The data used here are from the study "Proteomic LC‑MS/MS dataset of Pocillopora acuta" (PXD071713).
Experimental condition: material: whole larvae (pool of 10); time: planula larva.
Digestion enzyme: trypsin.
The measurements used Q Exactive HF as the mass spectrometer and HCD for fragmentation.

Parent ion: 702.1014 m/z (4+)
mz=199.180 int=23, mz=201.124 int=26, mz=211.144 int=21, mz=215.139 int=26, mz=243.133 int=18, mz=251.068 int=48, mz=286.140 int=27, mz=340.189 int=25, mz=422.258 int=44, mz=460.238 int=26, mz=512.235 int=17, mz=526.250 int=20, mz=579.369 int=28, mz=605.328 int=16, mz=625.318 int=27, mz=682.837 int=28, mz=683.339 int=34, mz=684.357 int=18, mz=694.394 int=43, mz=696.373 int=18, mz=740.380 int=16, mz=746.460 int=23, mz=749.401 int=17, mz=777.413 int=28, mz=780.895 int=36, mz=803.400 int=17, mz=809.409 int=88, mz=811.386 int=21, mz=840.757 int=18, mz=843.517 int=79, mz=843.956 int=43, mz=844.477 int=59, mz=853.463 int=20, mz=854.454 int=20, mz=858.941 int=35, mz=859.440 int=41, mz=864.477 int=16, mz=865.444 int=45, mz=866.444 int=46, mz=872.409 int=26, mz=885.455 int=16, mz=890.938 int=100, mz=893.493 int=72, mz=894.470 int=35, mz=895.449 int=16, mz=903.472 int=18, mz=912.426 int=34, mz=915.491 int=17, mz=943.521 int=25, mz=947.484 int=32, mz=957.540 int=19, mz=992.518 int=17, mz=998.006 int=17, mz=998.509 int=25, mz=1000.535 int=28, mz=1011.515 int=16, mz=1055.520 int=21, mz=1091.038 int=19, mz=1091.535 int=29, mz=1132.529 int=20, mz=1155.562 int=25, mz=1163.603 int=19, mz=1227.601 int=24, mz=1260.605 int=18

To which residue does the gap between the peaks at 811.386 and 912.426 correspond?
It works out to 101.040, which fits threonine (T) (residue mass 101.048).

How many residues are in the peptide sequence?
It has 25 residues.

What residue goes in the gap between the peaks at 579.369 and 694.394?
The gap amounts to 115.025; the matching residue is aspartate (D) at residue mass 115.027.

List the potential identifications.
IGDPLEADTLYGPVHSEM[Oxidation]AVDIYKR
Assignment confidence: very high, 99%
Could also be: none

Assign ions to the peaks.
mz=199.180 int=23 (?), mz=201.124 int=26 (?), mz=211.144 int=21 (?), mz=215.139 int=26 (?), mz=243.133 int=18 (?), mz=251.068 int=48 (?), mz=286.140 int=27 (b_3), mz=340.189 int=25 (PLE internal), mz=422.258 int=44 (?), mz=460.238 int=26 (?), mz=512.235 int=17 (?), mz=526.250 int=20 (PLEAD internal), mz=579.369 int=28 (y_4), mz=605.328 int=16 (?), mz=625.318 int=27 (b_6), mz=682.837 int=28 (y_11^2), mz=683.339 int=34 (y_11^2 M+1), mz=684.357 int=18 (?), mz=694.394 int=43 (y_5), mz=696.373 int=18 (?), mz=740.380 int=16 (?), mz=746.460 int=23 (?), mz=749.401 int=17 (?), mz=777.413 int=28 (y_14-CH4SO^2), mz=780.895 int=36 (y_13^2), mz=803.400 int=17 (?), mz=809.409 int=88 (y_14^2), mz=811.386 int=21 (b_8), mz=840.757 int=18 (y_22^3), mz=843.517 int=79 (?), mz=843.956 int=43 (?), mz=844.477 int=59 (?), mz=853.463 int=20 (?), mz=854.454 int=20 (?), mz=858.941 int=35 (y_15-CH4SO^2), mz=859.440 int=41 (y_15-CH4SO^2 M+1), mz=864.477 int=16 (?), mz=865.444 int=45 (?), mz=866.444 int=46 (?), mz=872.409 int=26 (?), mz=885.455 int=16 (?), mz=890.938 int=100 (y_15^2), mz=893.493 int=72 (?), mz=894.470 int=35 (?), mz=895.449 int=16 (?), mz=903.472 int=18 (?), mz=912.426 int=34 (b_9), mz=915.491 int=17 (?), mz=943.521 int=25 (?), mz=947.484 int=32 (y_16^2), mz=957.540 int=19 (?), mz=992.518 int=17 (?), mz=998.006 int=17 (y_17^2), mz=998.509 int=25 (y_17^2 M+1), mz=1000.535 int=28 (?), mz=1011.515 int=16 (y_8), mz=1055.520 int=21 (y_18^2), mz=1091.038 int=19 (y_19^2), mz=1091.535 int=29 (y_19^2 M+1), mz=1132.529 int=20 (?), mz=1155.562 int=25 (y_20^2), mz=1163.603 int=19 (y_10-CH4SO), mz=1227.601 int=24 (y_10), mz=1260.605 int=18 (?)

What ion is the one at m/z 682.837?
m/z 682.837 is due to y_11^2, that is, the last 11 residues (HSEMAVDIYKR), charge 2+.

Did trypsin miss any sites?
Missed after K24; count 1.

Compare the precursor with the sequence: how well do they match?
The m/z calculates to 702.0996, so the error is +2.6 ppm.